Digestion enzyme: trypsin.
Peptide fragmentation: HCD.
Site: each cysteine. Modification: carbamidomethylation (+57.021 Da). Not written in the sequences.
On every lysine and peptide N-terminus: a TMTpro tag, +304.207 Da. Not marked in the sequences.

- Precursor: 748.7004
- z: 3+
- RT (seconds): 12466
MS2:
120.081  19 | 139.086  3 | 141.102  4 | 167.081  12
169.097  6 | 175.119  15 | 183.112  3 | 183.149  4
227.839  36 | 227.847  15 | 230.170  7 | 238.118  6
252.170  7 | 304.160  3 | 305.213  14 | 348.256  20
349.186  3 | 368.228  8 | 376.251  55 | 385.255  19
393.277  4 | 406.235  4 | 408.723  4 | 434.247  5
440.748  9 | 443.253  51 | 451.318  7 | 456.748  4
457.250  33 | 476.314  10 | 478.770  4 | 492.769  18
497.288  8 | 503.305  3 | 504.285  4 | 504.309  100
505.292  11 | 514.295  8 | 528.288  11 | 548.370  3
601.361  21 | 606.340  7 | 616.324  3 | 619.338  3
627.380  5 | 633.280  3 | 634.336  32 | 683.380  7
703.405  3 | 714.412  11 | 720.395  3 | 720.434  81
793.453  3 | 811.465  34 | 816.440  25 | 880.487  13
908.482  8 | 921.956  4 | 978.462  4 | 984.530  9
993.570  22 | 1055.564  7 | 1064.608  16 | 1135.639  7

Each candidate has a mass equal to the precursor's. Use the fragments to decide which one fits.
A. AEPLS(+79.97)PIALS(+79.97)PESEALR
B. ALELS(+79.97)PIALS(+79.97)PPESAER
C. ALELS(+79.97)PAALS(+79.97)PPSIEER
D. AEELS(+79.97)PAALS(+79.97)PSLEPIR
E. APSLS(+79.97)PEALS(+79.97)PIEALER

AEELS(+79.97)PAALS(+79.97)PSLEPIR, candidate D. Count of matched b and y ions: 3 for A, 3 for B, 3 for C, 11 for D and 3 for E.

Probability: 0.99
Fragment matches: [(376.251, "b1"), (811.465, "y7"), (634.336, "b3"), (816.440, "b5-H3PO4"), (993.570, "y9-H3PO4"), (348.256, "a1"), (385.255, "y3"), (1064.608, "y10-H3PO4"), (175.119, "y1"), (305.213, "cleaved tag"), (880.487, "y8-H3PO4"), (505.292, "b2"), (714.412, "y6"), (440.748, "y8-H3PO4²⁺"), (984.530, "b7-H3PO4"), (514.295, "y4"), (368.228, "y3-NH3"), (497.288, "y9-H3PO4²⁺"), (1055.564, "b8-H3PO4"), (606.340, "a3"), (1135.639, "y11-H3PO4"), (169.097, "int(PA)"), (627.380, "y5"), (978.462, "y8"), (406.235, "y7²⁺"), (141.102, "int(PA-CO)"), (793.453, "y7-H2O"), (616.324, "b3-H2O")]